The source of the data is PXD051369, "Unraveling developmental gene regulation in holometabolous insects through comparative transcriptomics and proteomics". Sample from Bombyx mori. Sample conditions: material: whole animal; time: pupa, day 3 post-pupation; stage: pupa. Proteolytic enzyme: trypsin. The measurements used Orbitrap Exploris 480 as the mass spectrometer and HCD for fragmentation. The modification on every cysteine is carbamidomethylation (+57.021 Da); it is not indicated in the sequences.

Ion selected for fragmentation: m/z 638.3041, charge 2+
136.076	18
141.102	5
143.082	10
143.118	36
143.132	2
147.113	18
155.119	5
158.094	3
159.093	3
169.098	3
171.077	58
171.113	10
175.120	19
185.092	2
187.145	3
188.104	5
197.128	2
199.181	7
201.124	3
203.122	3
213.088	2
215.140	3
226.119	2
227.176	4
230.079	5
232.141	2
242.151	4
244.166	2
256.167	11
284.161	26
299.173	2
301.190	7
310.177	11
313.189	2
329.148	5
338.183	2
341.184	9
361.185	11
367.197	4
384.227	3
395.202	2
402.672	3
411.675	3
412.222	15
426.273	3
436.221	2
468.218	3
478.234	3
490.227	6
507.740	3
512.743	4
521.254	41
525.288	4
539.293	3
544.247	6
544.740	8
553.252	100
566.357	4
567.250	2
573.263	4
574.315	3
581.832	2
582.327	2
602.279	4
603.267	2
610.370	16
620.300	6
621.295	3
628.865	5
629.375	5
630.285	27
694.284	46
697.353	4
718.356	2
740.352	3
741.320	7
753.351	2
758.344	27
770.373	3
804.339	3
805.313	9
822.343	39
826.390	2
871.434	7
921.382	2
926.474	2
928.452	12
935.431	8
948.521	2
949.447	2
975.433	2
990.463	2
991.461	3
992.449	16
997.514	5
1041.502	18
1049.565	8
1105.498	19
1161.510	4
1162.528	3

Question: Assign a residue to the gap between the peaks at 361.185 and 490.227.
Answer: Spacing 129.042 -> glutamate (E), residue mass 129.043.

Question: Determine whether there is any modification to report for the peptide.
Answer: Yes; oxidation on P3 and oxidation on M8.

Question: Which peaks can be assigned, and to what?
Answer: y1 = 175.120, y3 = 361.185, y4 = 490.227, y6 = 694.284, y7 = 822.343, y7 2+ = 411.675, y8 = 935.431, y8 2+ = 468.218, y9 = 992.449, y10 = 1105.498, y10 2+ = 553.252, b2 = 171.113, b3 = 284.161, b4 = 341.184, b6 = 582.327, y1-NH3 = 158.094, y5-CH4SO = 573.263, y6-CH4SO = 630.285, y7-CH4SO = 758.344, y7-H2O = 804.339, y7-NH3 = 805.313, y7-H2O 2+ = 402.672, y8-CH4SO = 871.434, y8-CH4SO 2+ = 436.221, y9-CH4SO = 928.452, y10-CH4SO = 1041.502, y10-CH4SO 2+ = 521.254, y10-H2O 2+ = 544.247, y10-NH3 2+ = 544.740, a2 = 143.118, a3 = 256.167, a4 = 313.189, int. P[+15.9949]G-CO = 143.082, int. P[+15.9949]G = 171.077, int. IQ = 242.151, int. GIQ = 299.173, int. P[+15.9949]GIQ = 412.222

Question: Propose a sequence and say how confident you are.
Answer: GLP[+15.9949]GIQGM[+15.9949]EGER
Confidence: fairly confident, 90%

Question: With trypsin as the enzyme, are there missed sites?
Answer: Zero.

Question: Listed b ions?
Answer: b2, b3, b4 and b6.

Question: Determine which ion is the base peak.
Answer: The identity of the m/z 553.252 peak is y10 2+: the last 10 residues (PGIQGMEGER), charge 2+.

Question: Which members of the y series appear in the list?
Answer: y1, y3, y4, y6, y7, y8, y9 and y10.